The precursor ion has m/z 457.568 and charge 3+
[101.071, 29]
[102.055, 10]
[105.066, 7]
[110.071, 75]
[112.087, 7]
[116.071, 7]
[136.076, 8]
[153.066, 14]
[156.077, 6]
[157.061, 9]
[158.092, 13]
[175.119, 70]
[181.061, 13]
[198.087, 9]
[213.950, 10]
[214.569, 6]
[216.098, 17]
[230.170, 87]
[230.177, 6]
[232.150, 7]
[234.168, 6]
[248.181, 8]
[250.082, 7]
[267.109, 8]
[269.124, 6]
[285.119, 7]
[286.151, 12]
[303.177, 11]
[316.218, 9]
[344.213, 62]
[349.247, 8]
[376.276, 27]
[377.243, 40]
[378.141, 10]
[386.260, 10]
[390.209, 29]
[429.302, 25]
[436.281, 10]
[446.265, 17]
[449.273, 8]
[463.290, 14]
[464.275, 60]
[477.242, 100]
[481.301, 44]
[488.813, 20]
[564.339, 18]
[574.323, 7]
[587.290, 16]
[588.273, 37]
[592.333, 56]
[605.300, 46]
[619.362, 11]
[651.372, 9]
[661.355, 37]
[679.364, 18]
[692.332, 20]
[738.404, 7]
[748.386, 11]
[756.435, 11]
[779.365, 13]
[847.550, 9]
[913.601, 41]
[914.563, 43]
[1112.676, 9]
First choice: (+229.16)-FSQSSQSSQR [99%]
Modified residues: a TMT 6/10/11-plex tag on the N-terminus | Chemical formula: C53[13C]4H92N17[15N]O21 | Calculated mass: 1369.6789 Da | Share of listed intensity explained: 53% | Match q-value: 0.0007 | Species: Homo sapiens | Order not fixed by the main ion series: F1-S2
Marked peaks:
m/z 101.071: immonium Q
m/z 112.087: immonium R-NH3
m/z 158.092: y1-NH3
m/z 175.119: y1
m/z 198.087: SQ-H2O internal
m/z 216.098: SQ internal
m/z 230.170: whole tag
m/z 286.151: y2-NH3
m/z 303.177: y2
m/z 349.247: a1
m/z 390.209: y3
m/z 464.275: b2
m/z 477.242: y4
m/z 564.339: a3
m/z 574.323: b3-H2O
m/z 587.290: y5-H2O
m/z 588.273: y5-NH3
m/z 592.333: b3
m/z 605.300: y5
m/z 661.355: b4-H2O
m/z 679.364: b4
m/z 692.332: y6
m/z 748.386: b5-H2O
m/z 779.365: y7

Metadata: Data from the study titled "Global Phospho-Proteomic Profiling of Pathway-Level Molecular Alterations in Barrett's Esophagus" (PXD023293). The sample was prepared from Homo sapiens. The sample: material: esophageal biopsy; multiplexed: Barrett's esophagus, paired adjacent normal and non-Barrett's control biopsies. Digestion was done with trypsin. Instrument: Q Exactive HF-X. These are deconvoluted peaks, so an ion of higher charge, the precursor included, can appear at its 1+ m/z.